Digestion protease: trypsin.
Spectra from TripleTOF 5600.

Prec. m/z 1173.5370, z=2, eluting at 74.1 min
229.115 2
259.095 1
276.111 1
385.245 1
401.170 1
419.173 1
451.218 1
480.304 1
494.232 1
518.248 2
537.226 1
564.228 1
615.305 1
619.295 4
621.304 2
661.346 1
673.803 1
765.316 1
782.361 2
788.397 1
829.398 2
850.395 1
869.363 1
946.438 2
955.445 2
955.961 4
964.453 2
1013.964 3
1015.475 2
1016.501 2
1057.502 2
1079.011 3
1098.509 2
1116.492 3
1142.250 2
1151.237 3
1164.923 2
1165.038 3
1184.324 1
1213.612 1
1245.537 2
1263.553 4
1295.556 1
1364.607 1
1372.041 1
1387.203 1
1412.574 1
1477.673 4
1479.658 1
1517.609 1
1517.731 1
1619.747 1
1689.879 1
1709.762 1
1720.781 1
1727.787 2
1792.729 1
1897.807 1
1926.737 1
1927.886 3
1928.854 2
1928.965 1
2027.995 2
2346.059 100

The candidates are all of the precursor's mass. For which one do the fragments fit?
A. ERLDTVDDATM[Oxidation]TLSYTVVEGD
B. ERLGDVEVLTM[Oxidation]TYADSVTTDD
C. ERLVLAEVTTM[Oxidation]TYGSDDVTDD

Result: A, ERLDTVDDATM[Oxidation]TLSYTVVEGD. Series b and y, matched ions: 13 for A, 0 for B and 0 for C.

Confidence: high, 99%
Annotation: y4 at 419.173; y5 at 518.248; y6 at 619.295; y7 at 782.361; b5 at 615.305; b7 at 829.398; b9 at 1015.475; b11 at 1263.553; b12 at 1364.607; b13 at 1477.673; b15 at 1727.787; b17 at 1927.886; b17 2+ at 964.453; y4-H2O at 401.170; b10-H2O at 1098.509; b11-H2O at 1245.537; b12-H2O 2+ at 673.803; b15-H2O at 1709.762; b17-H2O 2+ at 955.445; p-NH3 2+ at 1165.038; p at 2346.059; int SYTV at 451.218